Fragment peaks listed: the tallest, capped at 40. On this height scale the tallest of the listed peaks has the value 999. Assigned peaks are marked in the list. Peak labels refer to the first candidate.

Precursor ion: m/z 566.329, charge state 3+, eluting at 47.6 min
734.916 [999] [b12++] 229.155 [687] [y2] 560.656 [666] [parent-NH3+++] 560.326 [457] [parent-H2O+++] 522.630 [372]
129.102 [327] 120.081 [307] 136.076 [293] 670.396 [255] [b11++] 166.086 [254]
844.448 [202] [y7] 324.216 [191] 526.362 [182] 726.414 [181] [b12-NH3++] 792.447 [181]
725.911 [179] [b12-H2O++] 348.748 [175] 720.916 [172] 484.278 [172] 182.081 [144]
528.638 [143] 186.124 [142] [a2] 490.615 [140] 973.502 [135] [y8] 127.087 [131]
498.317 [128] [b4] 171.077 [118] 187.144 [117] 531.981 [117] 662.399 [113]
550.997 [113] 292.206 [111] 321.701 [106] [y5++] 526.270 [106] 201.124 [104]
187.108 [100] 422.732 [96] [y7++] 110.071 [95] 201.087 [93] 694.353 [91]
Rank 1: NVRKILESDRKEPL, probability 0.90
Molecular formula: C73H129N23O23 | Monoisotopic mass: 1695.9632 Da | Matched intensity: 49% | Backbone bonds with an ion: 6 of 13 | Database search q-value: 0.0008 | Source protein: Carbamoyl-phosphate synthase [ammonia], mitochondrial (CPS1, P31327) | Position in protein: 277-290 | Species: Homo sapiens | Order not shown by the fragments: N1-K4, S8-D9, R10-K11, P13-L14

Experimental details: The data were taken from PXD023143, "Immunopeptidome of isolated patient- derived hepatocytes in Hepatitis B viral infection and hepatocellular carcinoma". The material is from Homo sapiens. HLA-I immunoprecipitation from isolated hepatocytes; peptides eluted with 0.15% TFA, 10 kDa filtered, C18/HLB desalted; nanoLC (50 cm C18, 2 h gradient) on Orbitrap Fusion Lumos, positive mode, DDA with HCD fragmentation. Sample details: extract: HLA-I bound peptides (immunoprecipitation). No protease was added before measurement. Spectra from Orbitrap Fusion Lumos, fragmentation method HCD.